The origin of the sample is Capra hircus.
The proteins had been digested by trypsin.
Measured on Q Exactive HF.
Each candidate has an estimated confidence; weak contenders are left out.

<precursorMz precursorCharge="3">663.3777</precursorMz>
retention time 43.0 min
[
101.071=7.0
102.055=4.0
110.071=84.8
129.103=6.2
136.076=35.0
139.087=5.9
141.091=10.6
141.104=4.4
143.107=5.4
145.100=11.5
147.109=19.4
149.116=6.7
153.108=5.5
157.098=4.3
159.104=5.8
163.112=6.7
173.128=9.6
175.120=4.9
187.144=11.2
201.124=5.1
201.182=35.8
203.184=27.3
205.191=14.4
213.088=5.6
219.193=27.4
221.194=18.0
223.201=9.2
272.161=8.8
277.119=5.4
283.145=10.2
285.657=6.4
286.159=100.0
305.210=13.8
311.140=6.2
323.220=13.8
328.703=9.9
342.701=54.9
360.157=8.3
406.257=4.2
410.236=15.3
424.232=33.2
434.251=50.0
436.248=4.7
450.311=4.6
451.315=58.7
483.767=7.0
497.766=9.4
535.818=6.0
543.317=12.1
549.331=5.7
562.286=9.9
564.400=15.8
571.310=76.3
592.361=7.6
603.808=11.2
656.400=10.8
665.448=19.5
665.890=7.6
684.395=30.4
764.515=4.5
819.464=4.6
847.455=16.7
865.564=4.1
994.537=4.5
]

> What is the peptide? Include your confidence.
1) (itraq8)-EHLYFETVTIK(itraq8)	0.99

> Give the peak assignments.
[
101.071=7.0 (?)
102.055=4.0 (Imm-E)
110.071=84.8 (Imm-H)
129.103=6.2 (?)
136.076=35.0 (Imm-Y)
139.087=5.9 (?)
141.091=10.6 (?)
141.104=4.4 (?)
143.107=5.4 (?)
145.100=11.5 (?)
147.109=19.4 (?)
149.116=6.7 (?)
153.108=5.5 (?)
157.098=4.3 (?)
159.104=5.8 (?)
163.112=6.7 (?)
173.128=9.6 (int(TV-28))
175.120=4.9 (?)
187.144=11.2 (?)
201.124=5.1 (int(TV))
201.182=35.8 (?)
203.184=27.3 (?)
205.191=14.4 (?)
213.088=5.6 (?)
219.193=27.4 (?)
221.194=18.0 (?)
223.201=9.2 (?)
272.161=8.8 (?)
277.119=5.4 (int(FE))
283.145=10.2 (int(YF-28))
285.657=6.4 (?)
286.159=100.0 (b2^2)
305.210=13.8 (whole tag)
311.140=6.2 (int(YF))
323.220=13.8 (?)
328.703=9.9 (?)
342.701=54.9 (b3^2)
360.157=8.3 (?)
406.257=4.2 (a1)
410.236=15.3 (?)
424.232=33.2 (b4^2)
434.251=50.0 (b1)
436.248=4.7 (?)
450.311=4.6 (?)
451.315=58.7 (y1)
483.767=7.0 (?)
497.766=9.4 (b5^2)
535.818=6.0 (?)
543.317=12.1 (a2)
549.331=5.7 (?)
562.286=9.9 (b6^2)
564.400=15.8 (y2)
571.310=76.3 (b2)
592.361=7.6 (?)
603.808=11.2 (b7-18^2)
656.400=10.8 (a3)
665.448=19.5 (y3)
665.890=7.6 (?)
684.395=30.4 (b3)
764.515=4.5 (y4)
819.464=4.6 (a4)
847.455=16.7 (b4)
865.564=4.1 (y5)
994.537=4.5 (?)
]

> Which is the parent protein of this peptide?
Uncharacterized protein (LOC102178324, A0A452F2L3), residues 382 to 392; it is shared, with other genes numbering 9.

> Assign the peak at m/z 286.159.
Peak m/z 286.159 -> b2^2: the first 2 residues (EH), charge 2+.

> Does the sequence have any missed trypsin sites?
It has none.

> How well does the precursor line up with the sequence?
The calculated value is m/z 663.3819, and the resulting error is -6.4 ppm.